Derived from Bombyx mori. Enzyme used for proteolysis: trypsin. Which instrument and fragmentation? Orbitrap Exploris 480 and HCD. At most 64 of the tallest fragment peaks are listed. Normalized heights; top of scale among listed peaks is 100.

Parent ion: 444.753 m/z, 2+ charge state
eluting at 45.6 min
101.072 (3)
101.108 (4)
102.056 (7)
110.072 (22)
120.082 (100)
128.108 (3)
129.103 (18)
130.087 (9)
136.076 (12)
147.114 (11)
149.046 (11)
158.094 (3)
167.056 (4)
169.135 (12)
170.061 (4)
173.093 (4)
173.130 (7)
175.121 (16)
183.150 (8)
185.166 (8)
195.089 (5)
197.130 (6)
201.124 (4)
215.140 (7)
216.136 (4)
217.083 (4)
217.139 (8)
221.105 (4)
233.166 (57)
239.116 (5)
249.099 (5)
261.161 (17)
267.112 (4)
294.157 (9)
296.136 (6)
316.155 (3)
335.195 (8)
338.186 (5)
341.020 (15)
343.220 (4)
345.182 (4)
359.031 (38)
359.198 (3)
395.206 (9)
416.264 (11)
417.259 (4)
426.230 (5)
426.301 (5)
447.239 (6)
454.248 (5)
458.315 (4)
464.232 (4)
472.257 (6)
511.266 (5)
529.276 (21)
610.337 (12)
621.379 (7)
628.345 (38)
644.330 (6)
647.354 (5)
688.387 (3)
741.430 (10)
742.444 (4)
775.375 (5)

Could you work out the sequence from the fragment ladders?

Precursor neutral mass is 887.491 Da (m/z 444.753, charge state 2+).

y series, C-terminal residue first, counted from water plus a proton (19.018):
y1 147.114: +128.096 = K
y3 335.195: +188.081 = perhaps G + M, or S + T (order unknown)
y4 472.257: +137.062 = H
y5 529.276: +57.019 = G
y6 628.345: +99.069 = V
y7 741.430: +113.085 = L/I
From the last y ion to the intact peptide (MH+): 147.07 = F

Reading, N- to C-terminus: FLVGH[188.081 Da]K (unresolved stretches are given as masses). I and L are not distinguished.

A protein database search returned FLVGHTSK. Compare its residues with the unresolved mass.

TS accounts for the 188.081 gap (calc. 188.080).
The peptide's calculated mass is 887.487 Da.

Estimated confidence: almost certain
What each peak is: 147.11 = y1, 335.20 = y3, 472.26 = y4, 529.28 = y5, 628.35 = y6, 741.43 = y7, 261.16 = b2, 129.10 = y1-H2O, 130.09 = y1-NH3, 216.14 = y2-H2O, 454.25 = y4-H2O, 511.27 = y5-H2O, 610.34 = y6-H2O, 233.17 = a2, 195.09 = internal-GH, 221.11 = internal-HT-H2O, 239.12 = internal-HT, 294.16 = internal-VGH, 296.14 = internal-GHT, 395.21 = internal-VGHT, 101.11 = imm(K), 110.07 = imm(H), 120.08 = imm(F)